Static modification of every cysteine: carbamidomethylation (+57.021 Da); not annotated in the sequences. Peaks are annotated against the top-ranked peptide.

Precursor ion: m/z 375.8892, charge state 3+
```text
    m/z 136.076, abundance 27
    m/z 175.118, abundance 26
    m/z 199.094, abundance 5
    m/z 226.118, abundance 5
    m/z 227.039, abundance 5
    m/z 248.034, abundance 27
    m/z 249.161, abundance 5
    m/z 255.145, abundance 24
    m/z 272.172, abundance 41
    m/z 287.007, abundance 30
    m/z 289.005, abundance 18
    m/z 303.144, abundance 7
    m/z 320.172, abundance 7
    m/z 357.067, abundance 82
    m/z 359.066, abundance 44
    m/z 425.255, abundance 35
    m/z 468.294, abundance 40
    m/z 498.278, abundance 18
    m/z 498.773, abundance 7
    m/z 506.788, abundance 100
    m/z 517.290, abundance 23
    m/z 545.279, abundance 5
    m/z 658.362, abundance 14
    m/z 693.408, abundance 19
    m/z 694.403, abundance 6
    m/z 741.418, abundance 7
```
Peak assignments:
- immonium Y, 136.076
- y1+, 175.118
- int(PQ), 226.118
- a2+, 249.161
- y2-NH3+, 255.145
- y2+, 272.172
- int(YR), 320.172
- y7++, 425.255
- y4+, 468.294
- y8-NH3++, 498.278
- y8++, 506.788
- b5+, 658.362
- y6+, 693.408
ID: LYRPQPVPR
Reliability: near certain
Molecular formula: C52H84N16O12
Calculated monoisotopic mass: 1124.6455 Da
Residues the ladder does not order: P4-Q5, P6-V7

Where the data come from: Sample details: organism: Medusavirus; material: purified virus particles; extract: whole virion proteins, tryptic digest; genome: AP018495. Digestion of the proteins employed trypsin. Mass spectrometer used: Q Exactive Plus.